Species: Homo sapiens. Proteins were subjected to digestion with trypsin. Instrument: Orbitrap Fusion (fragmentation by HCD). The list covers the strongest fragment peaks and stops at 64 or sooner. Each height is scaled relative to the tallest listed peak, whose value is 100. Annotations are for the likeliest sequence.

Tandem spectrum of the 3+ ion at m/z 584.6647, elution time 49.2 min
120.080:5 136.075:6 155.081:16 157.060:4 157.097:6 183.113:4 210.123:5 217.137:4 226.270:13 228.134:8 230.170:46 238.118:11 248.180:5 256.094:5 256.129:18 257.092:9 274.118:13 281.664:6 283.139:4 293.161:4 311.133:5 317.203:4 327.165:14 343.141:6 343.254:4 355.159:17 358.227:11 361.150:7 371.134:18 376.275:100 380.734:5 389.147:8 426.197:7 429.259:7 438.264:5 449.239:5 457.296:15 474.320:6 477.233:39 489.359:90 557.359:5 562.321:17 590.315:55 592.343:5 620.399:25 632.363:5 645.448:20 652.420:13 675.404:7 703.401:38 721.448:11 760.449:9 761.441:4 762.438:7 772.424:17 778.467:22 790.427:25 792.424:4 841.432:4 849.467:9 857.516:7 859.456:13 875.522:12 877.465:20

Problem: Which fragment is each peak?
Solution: [(376.275, "y1"), (489.359, "y2"), (590.315, "b3"), (230.170, "whole tag"), (477.233, "b2"), (703.401, "b4"), (620.399, "y3"), (790.427, "b5"), (778.467, "y5"), (877.465, "b6"), (256.129, "PGT internal"), (772.424, "b5-H2O"), (562.321, "a3"), (155.081, "PG internal"), (859.456, "b6-H2O"), (875.522, "y6"), (238.118, "PGT-H2O internal"), (721.448, "y4"), (849.467, "a6"), (675.404, "a4"), (857.516, "y6-H2O"), (762.438, "a5"), (429.259, "y6-H2O(2+)"), (380.734, "y5-H2O(2+)"), (438.264, "y6(2+)"), (449.239, "a2"), (317.203, "b1"), (761.441, "y5-NH3")]

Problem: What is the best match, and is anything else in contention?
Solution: [TMT6plex]-SC[Carbamidomethyl]LLSSPGTMLK[TMT6plex] - 99%

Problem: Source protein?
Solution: Probable ATP-dependent RNA helicase DHX37 (DHX37, Q8IY37), residues 1082 to 1093.